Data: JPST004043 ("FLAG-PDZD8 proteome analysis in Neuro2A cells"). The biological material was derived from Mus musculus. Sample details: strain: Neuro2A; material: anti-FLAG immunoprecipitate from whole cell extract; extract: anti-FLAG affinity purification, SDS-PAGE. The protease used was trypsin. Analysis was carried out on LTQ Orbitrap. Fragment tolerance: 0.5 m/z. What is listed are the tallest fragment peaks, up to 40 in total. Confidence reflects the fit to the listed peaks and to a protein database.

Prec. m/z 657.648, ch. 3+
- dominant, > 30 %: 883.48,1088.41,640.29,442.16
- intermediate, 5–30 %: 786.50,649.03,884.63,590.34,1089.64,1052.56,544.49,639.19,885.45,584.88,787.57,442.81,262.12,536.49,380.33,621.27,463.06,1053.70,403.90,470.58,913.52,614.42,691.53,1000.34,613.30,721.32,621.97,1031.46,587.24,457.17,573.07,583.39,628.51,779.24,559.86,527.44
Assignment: [Carbamidomethyl]-GGGDADTRATEPPVWTGAR - 35%
Measured neutral mass: 1969.922 Da
Peak identities: 590.34 [y5] | 613.30 [b7-H2O] | 691.53 [b14 2+] | 721.32 [y13 2+] | 779.24 [y14 2+] | 786.50 [y7] | 787.57 [y7 iso1] | 883.48 [y8] | 884.63 [y8 iso1] | 1088.41 [b11]